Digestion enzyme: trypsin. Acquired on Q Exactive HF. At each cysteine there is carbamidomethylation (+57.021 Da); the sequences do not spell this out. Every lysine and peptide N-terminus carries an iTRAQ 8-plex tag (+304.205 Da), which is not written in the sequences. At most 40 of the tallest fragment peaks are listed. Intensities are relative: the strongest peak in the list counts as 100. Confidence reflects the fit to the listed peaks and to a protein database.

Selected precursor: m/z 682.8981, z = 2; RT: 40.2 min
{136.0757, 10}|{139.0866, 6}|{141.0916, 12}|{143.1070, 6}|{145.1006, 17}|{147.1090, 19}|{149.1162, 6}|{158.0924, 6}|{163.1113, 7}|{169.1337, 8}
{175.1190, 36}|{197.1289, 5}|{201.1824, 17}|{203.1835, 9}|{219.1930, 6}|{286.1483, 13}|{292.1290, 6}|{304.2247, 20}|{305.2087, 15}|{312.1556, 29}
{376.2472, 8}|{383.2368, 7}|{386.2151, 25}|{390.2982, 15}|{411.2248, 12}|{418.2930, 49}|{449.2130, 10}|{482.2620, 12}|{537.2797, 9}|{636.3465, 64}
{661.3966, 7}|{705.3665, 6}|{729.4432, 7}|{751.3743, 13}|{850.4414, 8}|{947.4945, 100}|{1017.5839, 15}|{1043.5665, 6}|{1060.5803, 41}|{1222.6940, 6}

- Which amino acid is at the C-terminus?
  Arginine, symbol R.

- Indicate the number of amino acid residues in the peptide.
  Peptide length = 9 residues.

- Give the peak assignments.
  y1+ +R: 175.1190
y4+ +AYQ: 537.2797
y5+ +V: 636.3465
y6+ +D: 751.3743
y7+ +V: 850.4414
y8+ +P: 947.4945
b1+ +L: 418.2930
b4+ +PVD: 729.4432
y1-NH3+: 158.0924
y2-NH3+: 286.1483
y3-NH3+: 449.2130
a1+: 390.2982
internal PV-CO: 169.1337
internal PV: 197.1289
internal YQ: 292.1290
internal PVD: 312.1556
internal PVDV: 411.2248
internal PVDVA: 482.2620
imm. Y: 136.0757

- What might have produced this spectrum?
  LPVDVAYQR, probable, 90%

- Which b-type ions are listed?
  b1 and b4.

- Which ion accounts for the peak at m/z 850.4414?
  The peak at m/z 850.4414 comes from y7+, that is, the last 7 residues (VDVAYQR), charge 1+.

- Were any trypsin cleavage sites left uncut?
  None present.

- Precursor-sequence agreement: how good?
  theoretical_mz=682.8956; error=+3.7 ppm.